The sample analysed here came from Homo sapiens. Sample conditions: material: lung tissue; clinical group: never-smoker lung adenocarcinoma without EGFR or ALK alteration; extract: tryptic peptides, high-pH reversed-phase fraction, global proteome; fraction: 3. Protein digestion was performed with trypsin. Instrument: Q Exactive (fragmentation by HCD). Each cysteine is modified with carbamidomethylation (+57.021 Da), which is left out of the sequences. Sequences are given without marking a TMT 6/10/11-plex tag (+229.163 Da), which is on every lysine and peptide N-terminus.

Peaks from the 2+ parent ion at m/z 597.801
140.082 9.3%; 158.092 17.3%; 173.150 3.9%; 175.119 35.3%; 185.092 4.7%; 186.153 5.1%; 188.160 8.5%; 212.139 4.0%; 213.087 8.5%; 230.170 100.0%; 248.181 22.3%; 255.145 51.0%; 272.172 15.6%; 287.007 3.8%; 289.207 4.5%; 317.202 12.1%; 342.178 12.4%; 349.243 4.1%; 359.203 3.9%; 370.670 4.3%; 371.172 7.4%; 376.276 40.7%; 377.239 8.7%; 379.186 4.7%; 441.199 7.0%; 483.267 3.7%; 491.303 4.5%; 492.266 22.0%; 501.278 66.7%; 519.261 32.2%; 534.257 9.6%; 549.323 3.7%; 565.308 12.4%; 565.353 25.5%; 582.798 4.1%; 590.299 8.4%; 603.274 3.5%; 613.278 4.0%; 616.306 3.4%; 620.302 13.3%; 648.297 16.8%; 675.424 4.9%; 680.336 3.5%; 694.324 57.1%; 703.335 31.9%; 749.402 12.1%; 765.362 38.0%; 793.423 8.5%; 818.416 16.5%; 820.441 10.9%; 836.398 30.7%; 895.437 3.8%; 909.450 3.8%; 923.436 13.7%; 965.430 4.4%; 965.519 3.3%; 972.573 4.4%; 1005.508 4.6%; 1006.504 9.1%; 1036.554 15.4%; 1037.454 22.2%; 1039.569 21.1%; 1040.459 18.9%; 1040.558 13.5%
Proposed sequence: FDSDAASPR, almost certain
Chemical formula: C48[13C]4H80N13[15N]O18 | Calculated monoisotopic mass: 1193.5880 Da | Matched intensity: 53% | Precursor neutral mass: 1193.587 Da | Stretches of unproven order: none
Ions assigned: {"y1-NH3": 158.092, "y1": 175.119, "SP internal": 185.092, "intact tag": 230.170, "y2-NH3": 255.145, "y2": 272.172, "y3-NH3": 342.178, "a1": 349.243, "y3": 359.203, "b1": 377.239, "y5-H2O": 483.267, "b2": 492.266, "y5": 501.278, "y6": 616.306, "b4": 694.324, "y7": 703.335, "b5": 765.362, "b6": 836.398, "a7": 895.437, "b7": 923.436}